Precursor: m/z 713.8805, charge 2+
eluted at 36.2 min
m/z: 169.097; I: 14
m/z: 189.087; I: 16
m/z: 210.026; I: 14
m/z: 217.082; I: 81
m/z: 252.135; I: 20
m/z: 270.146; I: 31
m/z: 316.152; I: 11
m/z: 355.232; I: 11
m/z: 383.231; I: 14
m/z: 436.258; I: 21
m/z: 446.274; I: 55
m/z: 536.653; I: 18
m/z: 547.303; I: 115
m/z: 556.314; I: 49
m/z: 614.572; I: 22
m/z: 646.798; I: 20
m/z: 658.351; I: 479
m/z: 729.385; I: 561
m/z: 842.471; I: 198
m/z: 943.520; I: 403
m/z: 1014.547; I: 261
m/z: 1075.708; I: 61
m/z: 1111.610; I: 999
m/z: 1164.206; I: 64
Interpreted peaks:
- 169.097: internal-PA
- 189.087: a2
- 217.082: b2
- 252.135: internal-PAT-H2O
- 270.146: internal-PAT
- 316.152: b3
- 383.231: internal-PATL
- 446.274: y4
- 547.303: y11-H2O²⁺
- 556.314: y11²⁺
- 658.351: y6
- 729.385: y7
- 842.471: y8
- 943.520: y9
- 1014.547: y10
- 1111.610: y11
Best candidate: SEVPATLAPDGTIR, very high, 99%
PTMs: none
Molecular formula: C61H103N17O22
Theoretical neutral mass: 1425.7464 Da
Precursor error: +0.1 ppm
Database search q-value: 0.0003
Source protein: Hypothetical secreted protein (CMN_01218, A0AAI8ZHN6)
Position in protein: 253-266
Organism: Clavibacter nebraskensis
Observed mass: 1425.746 Da

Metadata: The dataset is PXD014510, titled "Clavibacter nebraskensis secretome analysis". Sample source (organism): Clavibacter nebraskensis NCPPB 2581. The sample: material: bacterial secretome; strain: DOAB232 (weakly aggressive); medium: tomato xylem sap (non-host). The enzyme used for digestion was trypsin. Instrument used: Q Exactive.